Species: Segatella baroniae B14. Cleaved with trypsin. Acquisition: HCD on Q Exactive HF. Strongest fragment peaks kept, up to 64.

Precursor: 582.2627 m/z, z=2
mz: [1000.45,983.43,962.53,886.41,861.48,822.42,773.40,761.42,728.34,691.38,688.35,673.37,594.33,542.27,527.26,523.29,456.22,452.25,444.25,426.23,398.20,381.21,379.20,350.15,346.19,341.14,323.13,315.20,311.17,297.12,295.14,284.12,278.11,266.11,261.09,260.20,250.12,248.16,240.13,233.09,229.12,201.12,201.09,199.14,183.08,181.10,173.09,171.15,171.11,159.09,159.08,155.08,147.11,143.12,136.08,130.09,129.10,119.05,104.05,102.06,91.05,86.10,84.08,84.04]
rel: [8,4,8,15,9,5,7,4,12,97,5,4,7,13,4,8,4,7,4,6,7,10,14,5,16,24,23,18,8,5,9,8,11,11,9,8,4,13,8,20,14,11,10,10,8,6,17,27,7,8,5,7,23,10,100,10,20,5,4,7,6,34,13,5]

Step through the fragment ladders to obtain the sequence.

A neutral mass of 1162.511 Da follows from the precursor at m/z 582.2627 with charge 2+.

The y ladder begins at 19.018 (water plus a proton) and is read from the C-terminus:
y1 147.11: +128.09 = K
y2 248.16: +101.05 = T
y3 379.20: +131.04 = M
y4 542.27: +163.07 = Y
y5 728.34: +186.07 = W
y7 886.41: +158.07 = a gap that could be A + S, or G + T
y8 1000.45: +114.04 = N
Remainder from the last y ion to MH+: 163.07 = Y

Putting the steps together: YN[158.07]WYMTK. This is not a full sequence.

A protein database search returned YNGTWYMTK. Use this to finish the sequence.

158.07 Da is GT, whose residues add up to 158.069.
Whole peptide: calculated 1162.512 Da, measured 1162.511.

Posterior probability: 0.99
Annotated peaks: y1 = 147.11, y2 = 248.16, y3 = 379.20, y4 = 542.27, y5 = 728.34, y7 = 886.41, y8 = 1000.45, b2 = 278.11, y1-H2O = 129.10, y1-NH3 = 130.09, y8-NH3 = 983.43, b2-NH3 = 261.09, a2 = 250.12, K-NH3 immonium = 84.08, M immonium = 104.05, Y immonium = 136.08, W immonium = 159.09